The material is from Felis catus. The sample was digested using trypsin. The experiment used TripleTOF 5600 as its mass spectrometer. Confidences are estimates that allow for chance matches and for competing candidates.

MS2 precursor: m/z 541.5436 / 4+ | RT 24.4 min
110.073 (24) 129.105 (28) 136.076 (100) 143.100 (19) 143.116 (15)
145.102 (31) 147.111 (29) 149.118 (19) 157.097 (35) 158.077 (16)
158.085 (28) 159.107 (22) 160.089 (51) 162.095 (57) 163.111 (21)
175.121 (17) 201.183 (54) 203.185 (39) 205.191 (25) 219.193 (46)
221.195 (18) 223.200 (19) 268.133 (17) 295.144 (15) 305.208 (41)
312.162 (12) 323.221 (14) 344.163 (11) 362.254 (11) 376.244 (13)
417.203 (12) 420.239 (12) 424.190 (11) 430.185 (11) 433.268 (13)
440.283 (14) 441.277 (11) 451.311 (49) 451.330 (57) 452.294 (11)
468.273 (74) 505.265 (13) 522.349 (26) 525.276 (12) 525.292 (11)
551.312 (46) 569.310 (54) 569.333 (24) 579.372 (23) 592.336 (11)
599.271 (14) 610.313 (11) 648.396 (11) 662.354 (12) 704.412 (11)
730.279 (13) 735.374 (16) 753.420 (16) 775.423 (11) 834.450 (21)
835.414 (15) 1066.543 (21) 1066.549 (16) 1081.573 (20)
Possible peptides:
1. [+304.2054]-YTPSQQGVAFNSGAK[+304.2054] 0.99
Modified residues: an iTRAQ 8-plex tag on the N-terminus and an iTRAQ 8-plex tag on K15
Matched intensity: 32%
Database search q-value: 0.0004
From protein: SNW domain-containing protein 1 (SNW1, A0ABI7XY73)
Position in protein: 182-196
Precursor neutral mass: 2162.145 Da
Explained peaks: imm(Y) = 136.076, b1 = 468.273, y9-NH3++ = 569.310, y1 = 451.311, b2-H2O = 551.312, tag ion = 305.208, y2 = 522.349, b2 = 569.333, y3 = 579.372, b4 = 753.420, b7 = 1066.549, a1 = 440.283, y4-H2O = 648.396